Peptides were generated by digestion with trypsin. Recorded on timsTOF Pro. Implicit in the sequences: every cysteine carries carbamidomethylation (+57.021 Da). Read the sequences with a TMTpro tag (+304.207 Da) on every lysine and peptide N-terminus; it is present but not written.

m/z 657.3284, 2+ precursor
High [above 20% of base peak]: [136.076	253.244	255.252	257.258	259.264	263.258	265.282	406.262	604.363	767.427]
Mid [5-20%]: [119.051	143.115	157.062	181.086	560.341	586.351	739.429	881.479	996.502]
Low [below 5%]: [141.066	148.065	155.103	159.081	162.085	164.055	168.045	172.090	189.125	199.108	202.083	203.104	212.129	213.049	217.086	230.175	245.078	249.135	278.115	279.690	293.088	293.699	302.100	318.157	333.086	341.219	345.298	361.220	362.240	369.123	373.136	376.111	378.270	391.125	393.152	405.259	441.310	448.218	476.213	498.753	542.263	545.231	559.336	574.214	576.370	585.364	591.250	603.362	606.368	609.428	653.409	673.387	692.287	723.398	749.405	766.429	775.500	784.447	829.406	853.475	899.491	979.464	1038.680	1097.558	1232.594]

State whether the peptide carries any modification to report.
No, nothing to report.

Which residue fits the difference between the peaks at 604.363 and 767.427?
Gap of 163.064 observed, consistent with residue mass 163.063 for tyrosine (Y).

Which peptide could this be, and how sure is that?
TPTYNDEGL - 98%

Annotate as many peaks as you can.
immonium Y (136.076) | y2 (189.125) | internal-DEG (302.100) | a1 (378.270) | b1 (406.262) | internal-PTYN (476.213) | a3 (576.370) | b3-H2O (586.351) | b3 (604.363) | y6-H2O (692.287) | a4 (739.429) | b4-H2O (749.405) | b4 (767.427) | a5 (853.475) | b5 (881.479) | b6-NH3 (979.464) | b6 (996.502)

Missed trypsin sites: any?
No, none.

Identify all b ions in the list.
b1, b3, b4, b5 and b6.